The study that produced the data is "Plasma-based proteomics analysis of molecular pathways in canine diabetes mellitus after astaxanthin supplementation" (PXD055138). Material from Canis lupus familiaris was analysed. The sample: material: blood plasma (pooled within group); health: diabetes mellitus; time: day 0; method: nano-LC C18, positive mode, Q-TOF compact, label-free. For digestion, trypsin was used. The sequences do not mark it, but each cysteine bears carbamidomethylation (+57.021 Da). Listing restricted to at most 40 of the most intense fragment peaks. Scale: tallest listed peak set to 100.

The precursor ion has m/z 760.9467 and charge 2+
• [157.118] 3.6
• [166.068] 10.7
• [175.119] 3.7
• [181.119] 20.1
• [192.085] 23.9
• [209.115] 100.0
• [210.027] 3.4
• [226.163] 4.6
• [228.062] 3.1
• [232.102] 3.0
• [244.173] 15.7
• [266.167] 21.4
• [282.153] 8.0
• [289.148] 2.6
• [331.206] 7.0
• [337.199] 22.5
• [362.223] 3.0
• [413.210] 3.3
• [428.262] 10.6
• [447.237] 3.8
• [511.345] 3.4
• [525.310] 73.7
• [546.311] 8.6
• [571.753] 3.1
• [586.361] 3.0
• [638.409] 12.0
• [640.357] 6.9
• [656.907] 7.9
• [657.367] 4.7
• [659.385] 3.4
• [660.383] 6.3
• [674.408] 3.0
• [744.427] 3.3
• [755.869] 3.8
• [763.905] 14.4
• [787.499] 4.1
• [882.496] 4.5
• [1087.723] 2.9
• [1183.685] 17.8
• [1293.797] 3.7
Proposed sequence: AHKPSVYVLPPSPK via the M+1 peak
Assignment confidence: 90%
PTMs: none
Monoisotopic mass: 1518.8558 Da
Share of listed intensity explained: 70%
Measured neutral mass: 1519.879 Da (M+1 peak)
Assigned peaks:
• [157.118] 3.6 = n/a
• [166.068] 10.7 = n/a
• [175.119] 3.7 = n/a
• [181.119] 20.1 = a2
• [192.085] 23.9 = n/a
• [209.115] 100.0 = b2
• [210.027] 3.4 = n/a
• [226.163] 4.6 = y2-H2O
• [228.062] 3.1 = n/a
• [232.102] 3.0 = n/a
• [244.173] 15.7 = y2
• [266.167] 21.4 = n/a
• [282.153] 8.0 = PPS internal
• [289.148] 2.6 = n/a
• [331.206] 7.0 = y3
• [337.199] 22.5 = b3
• [362.223] 3.0 = n/a
• [413.210] 3.3 = n/a
• [428.262] 10.6 = y4
• [447.237] 3.8 = PSVY internal
• [511.345] 3.4 = n/a
• [525.310] 73.7 = y5
• [546.311] 8.6 = PSVYV internal
• [571.753] 3.1 = n/a
• [586.361] 3.0 = b11-H2O^2
• [638.409] 12.0 = y6
• [640.357] 6.9 = n/a
• [656.907] 7.9 = n/a
• [657.367] 4.7 = n/a
• [659.385] 3.4 = PSVYVL internal
• [660.383] 6.3 = PSVYVL internal M+1
• [674.408] 3.0 = n/a
• [744.427] 3.3 = n/a
• [755.869] 3.8 = n/a
• [763.905] 14.4 = n/a
• [787.499] 4.1 = n/a
• [882.496] 4.5 = b8
• [1087.723] 2.9 = n/a
• [1183.685] 17.8 = y11
• [1293.797] 3.7 = y12-H2O